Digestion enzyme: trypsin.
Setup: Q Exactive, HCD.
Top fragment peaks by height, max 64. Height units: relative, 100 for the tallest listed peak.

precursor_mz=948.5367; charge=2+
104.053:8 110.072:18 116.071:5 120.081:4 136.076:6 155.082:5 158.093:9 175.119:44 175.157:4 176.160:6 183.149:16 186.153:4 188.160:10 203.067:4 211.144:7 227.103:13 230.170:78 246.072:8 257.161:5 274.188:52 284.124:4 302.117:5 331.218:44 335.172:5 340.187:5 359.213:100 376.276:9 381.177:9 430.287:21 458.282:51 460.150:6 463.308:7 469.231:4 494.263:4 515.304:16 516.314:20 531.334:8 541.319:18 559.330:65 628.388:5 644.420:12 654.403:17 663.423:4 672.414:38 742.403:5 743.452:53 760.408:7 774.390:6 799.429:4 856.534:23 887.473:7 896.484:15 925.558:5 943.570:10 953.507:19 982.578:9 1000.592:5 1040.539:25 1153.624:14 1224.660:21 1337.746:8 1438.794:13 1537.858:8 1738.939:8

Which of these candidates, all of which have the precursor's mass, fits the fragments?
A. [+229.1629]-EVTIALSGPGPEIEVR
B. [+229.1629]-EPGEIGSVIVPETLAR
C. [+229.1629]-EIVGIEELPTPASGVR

Selected: A, [+229.1629]-EVTIALSGPGPEIEVR. Match counts for b and y ions: 20 for A, 3 for B and 5 for C.

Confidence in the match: 99%
Peak annotations:
mz,ion
155.082,internal GP
158.093,y1-17
175.119,y1
227.103,internal PE
230.170,cleaved tag
257.161,y2-17
274.188,y2
284.124,internal GPE
331.218,a1
340.187,internal PEI
359.213,b1
381.177,internal PGPE
430.287,a2
458.282,b2
469.231,internal PEIE
494.263,internal PGPEI
516.314,y4
531.334,a3
541.319,b3-18
559.330,b3
644.420,a4
654.403,b4-18
672.414,b4
743.452,b5
799.429,y7
856.534,b6
896.484,y8
925.558,b7-18
943.570,b7
953.507,y9
982.578,b8-18
1000.592,b8
1040.539,y10
1153.624,y11
1224.660,y12
1337.746,y13
1438.794,y14
1537.858,y15